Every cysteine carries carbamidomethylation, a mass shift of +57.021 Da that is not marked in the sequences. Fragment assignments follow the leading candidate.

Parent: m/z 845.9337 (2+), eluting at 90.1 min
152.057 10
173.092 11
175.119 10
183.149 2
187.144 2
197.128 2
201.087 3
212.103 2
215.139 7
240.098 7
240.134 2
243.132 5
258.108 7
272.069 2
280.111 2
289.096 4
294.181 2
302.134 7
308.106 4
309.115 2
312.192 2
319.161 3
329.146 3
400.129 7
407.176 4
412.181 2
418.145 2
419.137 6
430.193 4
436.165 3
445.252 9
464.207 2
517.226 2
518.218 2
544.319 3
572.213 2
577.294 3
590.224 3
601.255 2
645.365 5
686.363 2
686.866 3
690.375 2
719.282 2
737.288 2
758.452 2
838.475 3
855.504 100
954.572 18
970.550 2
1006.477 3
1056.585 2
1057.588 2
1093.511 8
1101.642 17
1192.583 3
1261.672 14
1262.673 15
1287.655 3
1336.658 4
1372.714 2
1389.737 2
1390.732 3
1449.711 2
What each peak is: y1 +R 175.12 | y5 445.25 | y6 +V 544.32 | y7 +T 645.37 | y8 +L 758.45 | y9 +P 855.50 | y10 +V 954.57 | y11 +F 1101.64 | y12 +C 1261.67 | y13 +Q 1389.74 | b2 +TA 173.09 | b3 +E 302.13 | b4 +Q 430.19 | b5 +C 590.22 | b6 +F 737.29 | y9-NH3 838.48 | y13-NH3 1372.71 | y13-H2O²⁺ 686.36 | b4-H2O 412.18 | b5-H2O 572.21 | b6-H2O 719.28 | internal LT-CO 187.14 | internal VP 197.13 | internal AE 201.09 | internal LT 215.14 | internal EQ-H2O 240.10 | internal EQ 258.11 | internal CF-CO 280.11 | internal QC 289.10 | internal PLT-H2O 294.18 | internal CF 308.11 | internal PLT 312.19 | internal AEQ 329.15 | internal CFV 407.18 | internal QCF 436.17 | y13-H2O²⁺ M+1 686.87 | y12 M+1 1262.67 | y13 M+1 1390.73
Interpretation: TAEQCFVPLTVGGGVR - 0.99
Chemical formula: C73H119N21O23S
Calculated mass: 1689.8508 Da
Precursor error: +1.2 ppm
Intensity explained: 77%
Cleavages seen: 11 of 15
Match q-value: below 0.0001
Precursor neutral mass: 1689.853 Da
Residues whose order the peaks leave open: T1-A2, G12-V15

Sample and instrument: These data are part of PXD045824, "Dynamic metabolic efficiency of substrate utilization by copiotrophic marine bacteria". Organisms in this study: Alteromonas macleodii and Ruegeria pomeroyi DSS-3. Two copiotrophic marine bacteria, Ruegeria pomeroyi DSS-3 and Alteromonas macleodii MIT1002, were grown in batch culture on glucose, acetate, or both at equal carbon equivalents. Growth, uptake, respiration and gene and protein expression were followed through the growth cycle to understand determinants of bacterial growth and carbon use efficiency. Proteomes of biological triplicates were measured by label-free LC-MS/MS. Experimental condition: strain: DSS-3; material: cells; medium: glucose + acetate. Proteolytic enzyme: trypsin. Mass spectrometer used: Orbitrap Fusion.